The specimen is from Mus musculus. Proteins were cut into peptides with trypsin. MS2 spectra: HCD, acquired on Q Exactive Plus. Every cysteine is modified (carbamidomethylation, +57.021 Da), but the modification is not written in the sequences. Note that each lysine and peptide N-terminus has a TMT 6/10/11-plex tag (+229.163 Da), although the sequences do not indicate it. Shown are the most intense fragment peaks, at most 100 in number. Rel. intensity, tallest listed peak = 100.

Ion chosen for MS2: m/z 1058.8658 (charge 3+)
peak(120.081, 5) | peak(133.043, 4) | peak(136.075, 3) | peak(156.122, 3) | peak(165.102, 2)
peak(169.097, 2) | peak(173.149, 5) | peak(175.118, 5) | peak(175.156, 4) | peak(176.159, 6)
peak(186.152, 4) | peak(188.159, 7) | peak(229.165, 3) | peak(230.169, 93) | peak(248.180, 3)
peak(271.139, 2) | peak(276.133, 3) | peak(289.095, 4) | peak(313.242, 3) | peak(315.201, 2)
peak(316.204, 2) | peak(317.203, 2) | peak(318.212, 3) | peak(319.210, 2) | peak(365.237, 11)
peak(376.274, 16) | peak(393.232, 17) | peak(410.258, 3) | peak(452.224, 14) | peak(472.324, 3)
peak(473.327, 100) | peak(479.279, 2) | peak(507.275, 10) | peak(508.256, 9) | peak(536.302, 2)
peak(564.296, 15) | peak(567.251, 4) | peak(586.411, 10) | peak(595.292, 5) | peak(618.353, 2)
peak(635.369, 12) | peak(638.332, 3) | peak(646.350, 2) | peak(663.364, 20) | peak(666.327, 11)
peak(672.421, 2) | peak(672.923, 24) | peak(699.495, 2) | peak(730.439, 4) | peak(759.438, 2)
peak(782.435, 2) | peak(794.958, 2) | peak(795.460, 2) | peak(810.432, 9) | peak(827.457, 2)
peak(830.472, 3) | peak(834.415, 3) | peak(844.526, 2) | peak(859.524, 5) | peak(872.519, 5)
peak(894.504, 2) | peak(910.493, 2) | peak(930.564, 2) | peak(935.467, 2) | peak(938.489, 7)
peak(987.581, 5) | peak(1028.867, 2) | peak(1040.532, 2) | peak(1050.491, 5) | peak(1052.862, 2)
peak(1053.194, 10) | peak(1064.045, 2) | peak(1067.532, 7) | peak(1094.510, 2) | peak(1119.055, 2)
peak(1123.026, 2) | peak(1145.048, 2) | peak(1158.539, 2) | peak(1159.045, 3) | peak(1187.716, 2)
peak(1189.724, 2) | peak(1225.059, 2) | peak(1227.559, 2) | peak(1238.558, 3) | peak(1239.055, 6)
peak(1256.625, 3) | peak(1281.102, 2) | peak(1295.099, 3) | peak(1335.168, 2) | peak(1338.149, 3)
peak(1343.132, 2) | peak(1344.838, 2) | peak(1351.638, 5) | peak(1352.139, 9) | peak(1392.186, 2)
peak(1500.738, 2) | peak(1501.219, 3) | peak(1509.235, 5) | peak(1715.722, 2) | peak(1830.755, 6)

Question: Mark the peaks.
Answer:
376.27 → y1
473.33 → y2
586.41 → y3
699.50 → y4
859.52 → y5
930.56 → y6
987.58 → y7
1344.84 → y8
672.92 → y8^2+
730.44 → y9^2+
794.96 → y10^2+
830.47 → y11^2+
894.50 → y12^2+
1119.06 → y15^2+
1256.63 → y17^2+
393.23 → b1
507.28 → b2
564.30 → b3
663.36 → b4
810.43 → b5
938.49 → b6
1067.53 → b7
1227.56 → b8
1715.72 → b12
1830.76 → b13
1094.51 → b14^2+
1123.03 → b15^2+
1158.54 → b16^2+
1238.56 → b17^2+
1295.10 → b18^2+
1351.64 → b19^2+
1343.13 → b19-NH3^2+
365.24 → a1
479.28 → a2
536.30 → a3
635.37 → a4
782.44 → a5
910.49 → a6
1052.86 → p-H2O^3+
1053.19 → p-NH3^3+
271.14 → int. NGV
276.13 → int. FQ
289.10 → int. CQ
646.35 → int. KGAC
120.08 → immonium F
133.04 → immonium C(cam)
136.08 → immonium Y
230.17 → tag ion
795.46 → y10^2+ M+1
1159.05 → b16^2+ M+1
1239.06 → b17^2+ M+1
1352.14 → b19^2+ M+1

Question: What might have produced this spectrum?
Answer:
- YNGVFQECCQAEDKGACLLPK, firm, 99%